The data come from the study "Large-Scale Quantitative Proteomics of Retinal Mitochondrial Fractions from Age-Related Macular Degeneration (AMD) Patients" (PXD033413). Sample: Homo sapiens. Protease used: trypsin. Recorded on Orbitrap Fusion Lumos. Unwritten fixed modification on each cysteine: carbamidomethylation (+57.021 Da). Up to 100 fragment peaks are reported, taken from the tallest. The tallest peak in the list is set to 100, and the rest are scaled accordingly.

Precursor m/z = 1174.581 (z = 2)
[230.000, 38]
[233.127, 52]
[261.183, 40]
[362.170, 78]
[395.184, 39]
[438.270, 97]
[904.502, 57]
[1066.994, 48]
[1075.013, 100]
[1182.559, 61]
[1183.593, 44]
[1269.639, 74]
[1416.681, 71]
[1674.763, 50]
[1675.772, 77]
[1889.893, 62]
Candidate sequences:
- AKPYTLEEFSYDYFRPPPK (strong)
Modified residues: none
Monoisotopic mass: 2347.1525 Da
Cleavages seen: 6 of 18
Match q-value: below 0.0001
Taxon: Homo sapiens
Neutral mass: 2347.147 Da
Annotated peaks:
362.170	internal-PYT
438.270	y4
904.502	y7
1075.013	y17++
1269.639	y10
1416.681	y11
1674.763	y13
1675.772	y13 M+1